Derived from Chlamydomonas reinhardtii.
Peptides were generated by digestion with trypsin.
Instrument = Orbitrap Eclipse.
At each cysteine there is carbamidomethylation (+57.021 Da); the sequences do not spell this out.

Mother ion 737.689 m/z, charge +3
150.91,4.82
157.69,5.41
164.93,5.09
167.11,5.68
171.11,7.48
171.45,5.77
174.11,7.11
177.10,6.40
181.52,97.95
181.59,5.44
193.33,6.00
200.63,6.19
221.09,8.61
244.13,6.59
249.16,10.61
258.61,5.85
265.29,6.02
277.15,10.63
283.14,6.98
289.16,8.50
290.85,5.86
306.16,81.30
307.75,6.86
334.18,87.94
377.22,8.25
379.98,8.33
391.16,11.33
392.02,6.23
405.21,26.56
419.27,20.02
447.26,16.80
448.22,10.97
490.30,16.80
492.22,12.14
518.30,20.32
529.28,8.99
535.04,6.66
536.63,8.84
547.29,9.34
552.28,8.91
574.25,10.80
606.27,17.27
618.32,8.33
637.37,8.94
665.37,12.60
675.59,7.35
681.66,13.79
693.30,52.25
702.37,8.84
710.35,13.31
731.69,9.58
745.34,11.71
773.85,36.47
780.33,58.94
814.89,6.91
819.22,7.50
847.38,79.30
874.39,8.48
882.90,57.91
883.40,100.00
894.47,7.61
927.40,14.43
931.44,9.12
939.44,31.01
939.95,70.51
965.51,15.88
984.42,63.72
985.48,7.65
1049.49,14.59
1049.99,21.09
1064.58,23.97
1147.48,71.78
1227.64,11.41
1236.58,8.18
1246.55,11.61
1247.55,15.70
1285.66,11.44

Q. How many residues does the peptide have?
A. 20 residues.

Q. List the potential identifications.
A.
#1 LGYLAFGDKVYGFSSNADMR (prob. 0.99)

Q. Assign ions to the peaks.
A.
- y2, 306.16
- y4, 492.22
- y5, 606.27
- y6, 693.30
- y7, 780.33
- y8, 927.40
- y9, 984.42
- y10, 1147.48
- y10^2, 574.25
- y11, 1246.55
- y13^2, 745.34
- y14^2, 773.85
- y15^2, 847.38
- y16^2, 882.90
- y17^2, 939.44
- y19^2, 1049.49
- b2, 171.11
- b3, 334.18
- b4, 447.26
- b5, 518.30
- b6, 665.37
- b9, 965.51
- b10, 1064.58
- b11, 1227.64
- y16-NH3^2, 874.39
- a4, 419.27
- a5, 490.30
- a6, 637.37
- precursor-H2O^3, 731.69
- int GY, 221.09
- int DK, 244.13
- int YL-CO, 249.16
- int YL, 277.15
- int AFGD, 391.16
- int GYLA, 405.21
- int FGDK, 448.22
- y16^2+i, 883.40
- y19^2+i, 1049.99
- y11+i, 1247.55